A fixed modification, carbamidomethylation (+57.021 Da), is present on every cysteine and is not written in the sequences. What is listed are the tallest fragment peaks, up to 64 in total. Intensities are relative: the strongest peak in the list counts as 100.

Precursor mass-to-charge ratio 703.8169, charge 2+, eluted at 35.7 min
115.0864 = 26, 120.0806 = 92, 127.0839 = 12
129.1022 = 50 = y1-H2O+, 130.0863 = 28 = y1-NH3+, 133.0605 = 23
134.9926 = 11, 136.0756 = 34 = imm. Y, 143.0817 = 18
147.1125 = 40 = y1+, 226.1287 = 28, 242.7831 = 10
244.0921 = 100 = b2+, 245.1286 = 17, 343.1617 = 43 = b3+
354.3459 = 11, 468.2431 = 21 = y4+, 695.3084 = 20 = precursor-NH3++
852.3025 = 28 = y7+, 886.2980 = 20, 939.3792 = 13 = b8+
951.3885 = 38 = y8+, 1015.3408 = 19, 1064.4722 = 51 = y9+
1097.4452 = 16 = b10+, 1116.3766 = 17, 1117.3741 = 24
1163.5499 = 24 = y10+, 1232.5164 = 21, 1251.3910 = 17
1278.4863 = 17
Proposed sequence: DQVLVSCDTGYK with a sodium ion in place of a proton (+21.982 Da); the site is not settled
Match probability: 0.90
Not ruled out: none in contention
Protein match: Mannan-binding lectin serine protease 1 (MASP1, P48740)
Protein positions: 323-334
Organism: Homo sapiens

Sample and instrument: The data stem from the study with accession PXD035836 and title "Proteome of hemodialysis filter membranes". The sample derives from Homo sapiens. Experimental condition: material: hemodialysis membrane eluate; clinical group: end stage renal disease; treatment: hemodialysis; extract: chaotropic buffer elution; time: day 9; method: Orbitrap Exploris 480 with FAIMS. Proteins were digested with trypsin. Dissociation method: HCD.